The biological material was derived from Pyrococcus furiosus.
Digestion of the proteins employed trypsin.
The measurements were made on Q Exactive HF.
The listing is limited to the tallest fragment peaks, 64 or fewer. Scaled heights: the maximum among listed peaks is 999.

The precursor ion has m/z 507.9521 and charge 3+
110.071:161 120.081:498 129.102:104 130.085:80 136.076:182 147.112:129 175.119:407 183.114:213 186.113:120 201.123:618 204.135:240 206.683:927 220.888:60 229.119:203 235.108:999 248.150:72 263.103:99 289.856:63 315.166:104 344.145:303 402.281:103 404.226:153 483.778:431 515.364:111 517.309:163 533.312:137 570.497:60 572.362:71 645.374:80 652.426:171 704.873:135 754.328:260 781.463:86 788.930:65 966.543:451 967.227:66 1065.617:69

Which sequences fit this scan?
* LDDIVGQEHIVKR: 99%

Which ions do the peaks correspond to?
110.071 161 imm H
120.081 498 none
129.102 104 none
130.085 80 none
136.076 182 none
147.112 129 none
175.119 407 y1
183.114 213 none
186.113 120 none
201.123 618 a2
204.135 240 none
206.683 927 none
220.888 60 none
229.119 203 b2
235.108 999 none
248.150 72 none
263.103 99 none
289.856 63 none
315.166 104 none
344.145 303 b3
402.281 103 y3
404.226 153 none
483.778 431 y8(2+)
515.364 111 y4
517.309 163 none
533.312 137 y9(2+)
570.497 60 none
572.362 71 none
645.374 80 none
652.426 171 y5
704.873 135 y12(2+)
754.328 260 none
781.463 86 y6
788.930 65 none
966.543 451 y8
967.227 66 none
1065.617 69 y9

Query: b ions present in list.
b2 and b3.

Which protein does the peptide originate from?
Replication factor C small subunit (rfcS, Q8U4J3), residues 24 to 36.

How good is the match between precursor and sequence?
Computed m/z 507.9510, giving +2.2 ppm error.

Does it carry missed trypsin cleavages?
1 found, after K12.